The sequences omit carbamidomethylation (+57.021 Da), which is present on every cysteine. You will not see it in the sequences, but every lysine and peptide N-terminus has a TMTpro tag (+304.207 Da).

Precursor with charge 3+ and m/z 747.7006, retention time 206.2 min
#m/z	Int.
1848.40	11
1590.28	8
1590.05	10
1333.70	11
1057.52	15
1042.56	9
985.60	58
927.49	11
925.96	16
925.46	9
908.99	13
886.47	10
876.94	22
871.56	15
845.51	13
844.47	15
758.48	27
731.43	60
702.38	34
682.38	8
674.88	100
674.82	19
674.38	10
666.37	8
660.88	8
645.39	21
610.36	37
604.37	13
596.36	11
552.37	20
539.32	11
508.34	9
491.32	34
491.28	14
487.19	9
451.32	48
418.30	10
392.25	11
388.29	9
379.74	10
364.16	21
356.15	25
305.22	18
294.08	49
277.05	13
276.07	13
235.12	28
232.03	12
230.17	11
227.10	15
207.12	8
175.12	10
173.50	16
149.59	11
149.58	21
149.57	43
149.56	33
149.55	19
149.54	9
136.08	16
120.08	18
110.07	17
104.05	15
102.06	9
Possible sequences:
  SVPGILNPHEIPEEMCD, probability 99%
Molecular formula: C90[13C]7H154N22[15N]2O32S2
Theoretical neutral mass: 2240.0778 Da
Precursor error: +1.0 ppm
Share of listed intensity explained: 47%
Bonds covered: 12 of 16
Protein: Exportin-1 (Xpo1, Q6P5F9)
Residues: 1055-1071
Measured neutral mass: 2240.080 Da
Peptide ends: one end was not made by the enzyme
Order not fixed by the main ion series: P3-G4, P8-H9, P12-E13, C16-D17
Interpreted peaks: y(2) (294.08) | b(1) (392.25) | b(2) (491.32) | b(4) (645.39) | b(5) (758.48) | b(6) (871.56) | b(7) (985.60) | b(9)^2 (610.36) | b(10)^2 (674.88) | b(11)^2 (731.43) | b(13)^2 (844.47) | b(14)^2 (908.99) | y(2)-18 (276.07) | b(10)-17^2 (666.37) | int(PEE) (356.15) | int(PHE) (364.16) | int(PEEM) (487.19) | E immonium (102.06) | M immonium (104.05) | H immonium (110.07) | whole tag (305.22)

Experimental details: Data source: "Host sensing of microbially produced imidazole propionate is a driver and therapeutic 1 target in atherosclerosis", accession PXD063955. Species: Mus musculus. Digestion of the proteins employed trypsin. Fragmentation by HCD; spectra measured on Orbitrap Fusion.